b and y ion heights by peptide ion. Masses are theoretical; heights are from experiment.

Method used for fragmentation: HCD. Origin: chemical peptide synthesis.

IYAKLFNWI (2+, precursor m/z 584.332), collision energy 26
"132.102","203" (y1) | "277.155","321" (b2) | "318.181","257" (y2) | "518.784","201" (b8 2+) | "850.482","605" (b7) | "891.509","999" (y7) | "1036.562","291" (b8) | "1054.572","435" (y8)

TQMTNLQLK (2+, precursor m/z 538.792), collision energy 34
"147.113","150" (y1) | "230.114","965" (b2) | "260.197","186" (y2) | "358.719","13" (y6 2+) | "361.154","45" (b3) | "388.255","190" (y3) | "462.202","4" (b4) | "501.340","179" (y4) |
"576.245","6" (b5) | "615.382","216" (y5) | "689.329","15" (b6) | "716.430","526" (y6) | "847.471","999" (y7) | "975.529","21" (y8)

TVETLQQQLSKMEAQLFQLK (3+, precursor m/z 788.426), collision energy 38
"147.113","355" (y1) | "201.123","999" (b2) | "260.197","296" (y2) | "268.166","33" (y4 2+) | "330.166","151" (b3) | "388.255","155" (y3) | "424.255","30" (y7 2+) | "431.214","63" (b4) |
"535.324","275" (y4) | "544.298","22" (b5) | "648.408","110" (y5) | "776.466","63" (y6) | "782.432","23" (y13 2+) | "847.504","134" (y7) | "910.490","54" (y15 2+) | "976.546","96" (y8) |
"1107.587","137" (y9) | "1322.714","117" (y11) | "1435.798","60" (y12)

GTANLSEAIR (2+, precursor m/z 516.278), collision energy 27
"159.076","139" (b2) | "175.119","89" (y1) | "230.114","18" (b3) | "288.203","44" (y2) | "344.156","63" (b4) | "344.703","15" (y6 2+) | "359.240","102" (y3) | "401.725","31" (y7 2+) |
"437.243","46" (y8 2+) | "457.241","102" (b5) | "487.767","12" (y9 2+) | "488.283","228" (y4) | "544.273","14" (b6) | "575.315","999" (y5) | "673.315","8" (b7) | "688.399","313" (y6) |
"744.352","11" (b8) | "802.442","316" (y7) | "873.479","219" (y8)

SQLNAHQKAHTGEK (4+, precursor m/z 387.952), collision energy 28
"147.113","280" (y1) | "216.098","422" (b2) | "276.155","40" (y2) | "286.145","100" (y5 2+) | "321.664","51" (y6 2+) | "333.177","131" (y3) | "345.849","108" (y9 3+) | "369.528","139" (y10 3+) |
"385.711","59" (y7 2+) | "407.543","350" (y11 3+) | "434.225","322" (y4) | "445.237","999" (y12 3+) | "449.741","56" (y8 2+) | "454.241","35" (b8 2+) | "468.232","42" (b13 3+) | "489.759","46" (b9 2+) |
"518.270","347" (y9 2+) | "553.789","510" (y10 2+) | "571.283","178" (y5) | "610.810","599" (y11 2+) | "642.321","156" (y6) | "770.416","106" (y7) | "898.474","81" (y8)

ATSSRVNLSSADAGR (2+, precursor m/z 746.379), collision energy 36
"173.092","50" (b2) | "175.119","199" (y1) | "232.140","36" (y2) | "303.178","999" (y3) | "418.204","65" (y4) | "503.257","72" (b5) | "573.305","13" (y11 2+) | "576.274","44" (y6) |
"616.821","13" (y12 2+) | "663.306","177" (y7) | "716.369","45" (b7) | "776.390","92" (y8) | "829.453","49" (b8) | "890.433","210" (y9) | "916.485","50" (b9) | "989.501","184" (y10) |
"1003.517","44" (b10) | "1074.554","45" (b11) | "1189.581","638" (b12) | "1260.618","23" (b13) | "1317.639","51" (b14)

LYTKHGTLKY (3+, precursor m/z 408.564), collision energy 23
"182.081","67" (y1) | "277.155","87" (b2) | "291.168","5" (y5 2+) | "310.176","22" (y2) | "322.182","21" (b5 2+) | "350.692","10" (b6 2+) | "359.698","42" (y6 2+) | "378.202","6" (b3) |
"401.216","5" (b7 2+) | "423.260","12" (y3) | "423.745","37" (y7 2+) | "457.758","5" (b8 2+) | "474.269","957" (y8 2+) | "506.297","3" (b4) | "521.806","76" (b9 2+) | "524.308","9" (y4) |
"555.801","999" (y9 2+) | "581.329","58" (y5) | "643.356","4" (b5) | "700.378","5" (b6) | "718.388","88" (y6) | "801.425","21" (b7) | "846.483","10" (y7) | "914.509","14" (b8)

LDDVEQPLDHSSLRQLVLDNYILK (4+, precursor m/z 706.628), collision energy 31
"147.113","213" (y1) | "229.118","919" (b2) | "260.197","334" (y2) | "344.145","999" (b3) | "373.281","61" (y3) | "443.214","85" (b4) | "536.344","19" (y4) | "572.256","32" (b5) |
"600.344","52" (y15 3+) | "638.686","39" (y16 3+) | "649.337","13" (b17 3+) | "650.387","167" (y5) | "676.381","26" (y17 3+) | "687.909","21" (y11 2+) | "700.315","34" (b6) | "708.732","711" (y18 3+) |
"744.451","12" (y12 2+) | "751.418","65" (y19 3+) | "763.389","14" (b20 3+) | "765.414","51" (y6) | "787.967","41" (y13 2+) | "794.432","305" (y20 3+) | "797.368","17" (b7) | "827.455","195" (y21 3+) |
"831.483","112" (y14 2+) | "865.797","500" (y22 3+) | "878.498","66" (y7) | "893.133","19" (b23 3+) | "900.012","191" (y15 2+) | "904.140","458" (y23 3+) | "923.968","26" (b16 2+) | "957.526","154" (y16 2+) |
"973.503","53" (b17 2+) | "977.567","43" (y8) | "1014.068","41" (y17 2+) | "1062.594","936" (y18 2+) | "1090.651","14" (y9) | "1126.624","62" (y19 2+) | "1144.579","22" (b20 2+) | "1191.145","74" (y20 2+) |
"1226.111","37" (b21 2+) | "1282.653","17" (b22 2+)